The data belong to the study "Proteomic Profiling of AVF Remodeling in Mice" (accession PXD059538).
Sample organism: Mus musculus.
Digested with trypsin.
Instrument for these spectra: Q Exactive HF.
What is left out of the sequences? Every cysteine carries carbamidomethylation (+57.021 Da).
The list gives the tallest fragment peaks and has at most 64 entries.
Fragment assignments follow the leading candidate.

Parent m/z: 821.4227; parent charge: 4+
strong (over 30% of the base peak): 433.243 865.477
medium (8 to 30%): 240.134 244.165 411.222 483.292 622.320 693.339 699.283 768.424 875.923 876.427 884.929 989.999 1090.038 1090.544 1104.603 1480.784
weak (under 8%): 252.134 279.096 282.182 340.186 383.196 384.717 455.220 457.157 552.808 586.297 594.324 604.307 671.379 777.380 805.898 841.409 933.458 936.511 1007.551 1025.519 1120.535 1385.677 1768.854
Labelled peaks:
y2: 244.165
y5: 483.292
y7: 671.379
y8: 768.424
y8^2: 384.717
y9: 865.477
y9^2: 433.243
y10: 936.511
y11: 1007.551
y12: 1104.603
y12^2: 552.808
b3: 340.186
b4: 455.220
b6: 699.283
b10: 1120.535
b13: 1385.677
b13^2: 693.339
b15^2: 777.380
b16^2: 805.898
b17^2: 841.409
b18: 1768.854
b18^2: 884.929
b19^2: 933.458
b20^2: 989.999
b21^2: 1025.519
b22^2: 1090.038
b18-H2O^2: 875.923
int APA: 240.134
int PLA: 282.182
int PPST: 383.196
int PLAE: 411.222
int PEDD: 457.157
b18-H2O^2 iso1: 876.427
b22^2 iso1: 1090.544
Candidate peptides:
  LPEDDEPPARPPAPAGASPLAEPAAPPSTPAAPK: 99%
PTMs: none
Mass error: +1.5 ppm
Share of listed intensity explained: 91%
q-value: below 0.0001
Taxon: Mus musculus